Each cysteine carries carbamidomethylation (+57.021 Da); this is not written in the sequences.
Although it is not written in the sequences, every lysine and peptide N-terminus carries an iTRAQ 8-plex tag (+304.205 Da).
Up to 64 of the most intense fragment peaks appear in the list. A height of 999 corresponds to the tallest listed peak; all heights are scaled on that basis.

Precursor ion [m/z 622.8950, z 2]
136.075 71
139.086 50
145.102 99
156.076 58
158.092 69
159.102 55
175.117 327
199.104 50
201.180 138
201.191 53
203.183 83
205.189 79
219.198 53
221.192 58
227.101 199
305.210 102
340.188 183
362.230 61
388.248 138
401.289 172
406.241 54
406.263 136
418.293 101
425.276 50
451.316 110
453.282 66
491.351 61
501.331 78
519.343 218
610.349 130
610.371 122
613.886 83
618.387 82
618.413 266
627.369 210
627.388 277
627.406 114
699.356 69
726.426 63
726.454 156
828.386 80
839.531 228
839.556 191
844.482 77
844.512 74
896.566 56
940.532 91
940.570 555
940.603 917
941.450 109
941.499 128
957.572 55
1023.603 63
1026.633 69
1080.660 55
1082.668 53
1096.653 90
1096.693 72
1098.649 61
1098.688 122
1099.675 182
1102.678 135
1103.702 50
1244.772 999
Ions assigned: 175.117 (y1); 401.289 (y3); 627.388 (y5); 726.454 (y6); 839.531 (y7); 406.263 (b1); 519.343 (b2); 618.413 (b3); 844.512 (b5); 158.092 (y1-NH3); 610.349 (y5-NH3); 501.331 (b2-H2O); 491.351 (a2); 613.886 (parent-H2O^2+); 340.188 (int PEL)
What it could be:
* TLVPELIR, probability 0.99
PTMs: only the fixed ones
Chemical formula: C50[13C]7H101N14[15N]O15
Bond coverage: 5 of 7
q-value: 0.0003
Organism: Felis catus
Observed mass: 1243.775 Da
Order not shown by the fragments: P4-E5

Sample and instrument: The sample derives from Felis catus. Conditions of this sample: time: 7 days post-infection. Digestion enzyme: trypsin. Acquired on TripleTOF 5600.